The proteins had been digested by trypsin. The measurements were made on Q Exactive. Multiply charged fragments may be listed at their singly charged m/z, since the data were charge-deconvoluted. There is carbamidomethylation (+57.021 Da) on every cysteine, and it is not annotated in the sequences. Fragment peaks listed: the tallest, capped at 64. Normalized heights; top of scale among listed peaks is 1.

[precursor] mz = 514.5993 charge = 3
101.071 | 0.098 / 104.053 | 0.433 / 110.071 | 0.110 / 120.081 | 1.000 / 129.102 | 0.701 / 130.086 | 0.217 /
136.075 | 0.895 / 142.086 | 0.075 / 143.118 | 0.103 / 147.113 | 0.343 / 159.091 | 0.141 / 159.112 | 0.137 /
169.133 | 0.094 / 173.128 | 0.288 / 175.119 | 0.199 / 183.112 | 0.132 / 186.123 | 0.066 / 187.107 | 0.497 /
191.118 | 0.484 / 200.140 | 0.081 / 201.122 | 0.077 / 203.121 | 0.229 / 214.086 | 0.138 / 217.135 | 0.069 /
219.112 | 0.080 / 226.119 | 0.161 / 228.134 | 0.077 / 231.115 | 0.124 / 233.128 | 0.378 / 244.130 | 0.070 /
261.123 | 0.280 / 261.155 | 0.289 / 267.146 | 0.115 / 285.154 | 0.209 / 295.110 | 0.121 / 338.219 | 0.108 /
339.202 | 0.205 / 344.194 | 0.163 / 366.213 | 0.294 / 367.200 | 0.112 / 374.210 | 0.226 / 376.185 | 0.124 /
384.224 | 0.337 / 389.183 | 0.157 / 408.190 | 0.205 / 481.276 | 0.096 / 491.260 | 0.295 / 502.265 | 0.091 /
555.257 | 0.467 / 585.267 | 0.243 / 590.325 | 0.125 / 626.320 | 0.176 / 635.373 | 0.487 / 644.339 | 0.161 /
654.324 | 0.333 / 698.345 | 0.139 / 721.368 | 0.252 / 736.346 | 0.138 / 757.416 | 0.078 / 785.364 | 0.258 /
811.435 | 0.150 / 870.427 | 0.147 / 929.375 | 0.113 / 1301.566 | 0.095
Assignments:
147.113: y(1)
261.155: y(2)
408.190: y(3)
555.257: y(4)
654.324: y(5)
785.364: y(6)
228.134: b(2)
285.154: b(3)
384.224: b(4)
481.276: b(5)
644.339: b(6)
757.416: b(7)
129.102: y(1)-H2O
130.086: y(1)-NH3
244.130: y(2)-NH3
344.194: y(3)-CH4SO
491.260: y(4)-CH4SO
590.325: y(5)-CH4SO
721.368: y(6)-CH4SO
267.146: b(3)-H2O
366.213: b(4)-H2O
367.200: b(4)-NH3
101.071: a(1)
200.140: a(2)
203.121: internal-MV-CO
231.115: internal-MV
233.128: internal-PY-CO
261.123: internal-PY
295.110: internal-FM[Oxidation]
374.210: internal-PYI
104.053: imm. M
120.081: imm. F
136.075: imm. Y
Peptide: QVGVPYIMVFM[Oxidation]NK
Match confidence: confident
Modifications: oxidation on M11 | Chemical formula: C71H112N16O18S2 | Theoretical neutral mass: 1540.7782 Da | Precursor error: -1.4 ppm | Bond coverage: 11 of 12